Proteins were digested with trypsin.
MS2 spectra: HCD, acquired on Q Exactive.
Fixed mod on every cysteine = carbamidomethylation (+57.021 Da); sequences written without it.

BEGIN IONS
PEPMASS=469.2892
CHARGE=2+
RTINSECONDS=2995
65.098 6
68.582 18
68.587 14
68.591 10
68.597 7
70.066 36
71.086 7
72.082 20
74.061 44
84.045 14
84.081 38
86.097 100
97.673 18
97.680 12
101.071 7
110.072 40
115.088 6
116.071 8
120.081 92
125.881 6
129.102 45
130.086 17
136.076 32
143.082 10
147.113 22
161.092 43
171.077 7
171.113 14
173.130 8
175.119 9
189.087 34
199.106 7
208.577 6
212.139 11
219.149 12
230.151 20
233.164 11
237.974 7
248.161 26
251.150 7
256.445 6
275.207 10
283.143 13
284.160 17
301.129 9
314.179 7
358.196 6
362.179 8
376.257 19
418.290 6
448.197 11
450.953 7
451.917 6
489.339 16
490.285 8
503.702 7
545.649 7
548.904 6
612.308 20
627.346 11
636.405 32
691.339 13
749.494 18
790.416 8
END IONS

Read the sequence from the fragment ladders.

Precursor (2+) at m/z 469.2892: neutral mass 936.564 Da.

The y ladder begins at 19.018 (water plus a proton) and is read from the C-terminus:
y1 147.113: +128.095 = K
y2 275.207: +128.094 = K
y3 376.257: +101.050 = T
y4 489.339: +113.082 = L/I
y5 636.405: +147.066 = F
y6 749.494: +113.089 = L/I
Between the last y ion and the whole peptide (MH+): 188.08 = a mass that would fit G + M, or S + T

Combined: [188.08]LFLTKK. These steps give only the mass of each gap. I and L are not distinguished.

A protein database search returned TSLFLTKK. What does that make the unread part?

The gap of 188.08 is TS, calculated 188.080.
The peptide's calculated mass is 936.564 Da.

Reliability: near certain, 99%
Ions assigned: a1+ 74.061, imm(K-NH3) 84.081, imm(L/I) 86.097, imm(F) 120.081, y1-H2O+ 129.102, y1-NH3+ 130.086, y1+ 147.113, a2+ 161.092, b2-H2O+ 171.077, b2+ 189.087, internal-TK-H2O 212.139, internal-TK 230.151, y2+ 275.207, b3-H2O+ 284.160, y3+ 376.257, y4+ 489.339, y5+ 636.405, y6+ 749.494